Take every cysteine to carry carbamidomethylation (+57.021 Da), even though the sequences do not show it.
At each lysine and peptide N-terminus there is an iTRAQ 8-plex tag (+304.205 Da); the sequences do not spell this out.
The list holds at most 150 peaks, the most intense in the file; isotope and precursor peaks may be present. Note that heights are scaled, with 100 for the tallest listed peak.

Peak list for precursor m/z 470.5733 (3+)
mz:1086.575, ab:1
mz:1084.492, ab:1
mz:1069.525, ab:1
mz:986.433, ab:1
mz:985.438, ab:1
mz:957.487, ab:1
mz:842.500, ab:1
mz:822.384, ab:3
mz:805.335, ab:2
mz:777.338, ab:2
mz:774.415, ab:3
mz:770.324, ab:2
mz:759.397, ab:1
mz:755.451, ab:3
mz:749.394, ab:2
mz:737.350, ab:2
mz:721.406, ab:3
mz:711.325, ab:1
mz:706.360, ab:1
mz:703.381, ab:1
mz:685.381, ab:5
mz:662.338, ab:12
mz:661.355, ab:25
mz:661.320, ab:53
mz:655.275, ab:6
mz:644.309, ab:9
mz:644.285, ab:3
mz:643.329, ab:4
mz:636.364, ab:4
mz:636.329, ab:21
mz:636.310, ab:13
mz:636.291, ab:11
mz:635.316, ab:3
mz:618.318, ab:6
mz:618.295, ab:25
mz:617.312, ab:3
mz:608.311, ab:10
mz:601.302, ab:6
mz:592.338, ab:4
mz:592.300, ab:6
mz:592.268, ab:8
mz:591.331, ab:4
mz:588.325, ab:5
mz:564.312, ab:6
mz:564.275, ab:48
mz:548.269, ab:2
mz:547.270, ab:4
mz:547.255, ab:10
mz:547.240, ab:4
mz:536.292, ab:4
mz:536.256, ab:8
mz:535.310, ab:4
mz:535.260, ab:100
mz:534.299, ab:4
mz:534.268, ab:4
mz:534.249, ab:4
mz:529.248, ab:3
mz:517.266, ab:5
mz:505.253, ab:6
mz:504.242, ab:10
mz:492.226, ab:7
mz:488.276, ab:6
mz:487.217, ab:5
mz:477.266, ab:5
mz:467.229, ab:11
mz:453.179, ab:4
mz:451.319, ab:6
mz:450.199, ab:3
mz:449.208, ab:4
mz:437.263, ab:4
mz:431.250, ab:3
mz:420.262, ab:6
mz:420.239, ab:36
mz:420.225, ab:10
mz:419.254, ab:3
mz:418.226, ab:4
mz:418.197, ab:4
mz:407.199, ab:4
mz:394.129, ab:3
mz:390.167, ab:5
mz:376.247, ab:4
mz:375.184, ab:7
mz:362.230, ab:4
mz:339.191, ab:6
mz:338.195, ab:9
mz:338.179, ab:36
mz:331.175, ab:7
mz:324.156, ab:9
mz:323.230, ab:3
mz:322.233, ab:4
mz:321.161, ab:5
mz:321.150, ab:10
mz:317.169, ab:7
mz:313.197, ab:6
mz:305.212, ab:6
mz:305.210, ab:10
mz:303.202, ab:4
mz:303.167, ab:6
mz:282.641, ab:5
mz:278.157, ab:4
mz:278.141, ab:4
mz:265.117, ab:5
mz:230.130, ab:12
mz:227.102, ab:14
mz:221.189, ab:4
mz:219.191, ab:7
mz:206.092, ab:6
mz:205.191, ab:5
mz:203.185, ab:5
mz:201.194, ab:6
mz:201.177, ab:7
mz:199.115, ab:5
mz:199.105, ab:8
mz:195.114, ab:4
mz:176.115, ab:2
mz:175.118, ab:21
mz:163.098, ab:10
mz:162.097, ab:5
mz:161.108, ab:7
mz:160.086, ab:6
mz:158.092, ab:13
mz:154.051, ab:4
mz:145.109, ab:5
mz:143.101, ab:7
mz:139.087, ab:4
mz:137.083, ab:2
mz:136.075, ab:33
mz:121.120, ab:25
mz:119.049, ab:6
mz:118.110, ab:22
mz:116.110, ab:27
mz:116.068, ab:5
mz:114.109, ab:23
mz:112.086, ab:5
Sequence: DDTIPPEYR, probability 0.99
Formula: C55[13C]7H96N15[15N]O21
Error: -11.4 ppm
Backbone bonds with an ion: 8 of 8
Source protein: Calpastatin (CAST, A0ABI7WUM1)
Species: Felis catus
Precursor neutral mass: 1408.698 Da
Order not shown by the fragments: none
Interpreted peaks: 175.118 is y1 | 338.179 is y2 | 467.229 is y3 | 564.275 is y4 | 282.641 is y4^2 | 661.320 is y5 | 331.175 is y5^2 | 774.415 is y6 | 420.239 is b1 | 535.260 is b2 | 636.310 is b3 | 749.394 is b4 | 158.092 is y1-17 | 321.150 is y2-17 | 449.208 is y3-18 | 450.199 is y3-17 | 547.255 is y4-17 | 643.329 is y5-18 | 644.309 is y5-17 | 517.266 is b2-18 | 618.295 is b3-18 | 608.311 is a3 | 195.114 is PP internal | 199.105 is PE-28 internal | 227.102 is PE internal | 324.156 is PPE internal | 390.167 is PEY internal | 487.217 is PPEY internal | 112.086 is immonium R-17 | 136.075 is immonium Y | 305.210 is whole tag | 114.109 is reporter ion | 116.110 is reporter ion | 118.110 is reporter ion | 121.120 is reporter ion

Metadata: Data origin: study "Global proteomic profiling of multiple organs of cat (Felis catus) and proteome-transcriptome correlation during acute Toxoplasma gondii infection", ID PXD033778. The sample under study is from Felis catus. Recorded for this sample: time: 7 days post-infection. Digestion enzyme: trypsin. Source instrument: TripleTOF 5600.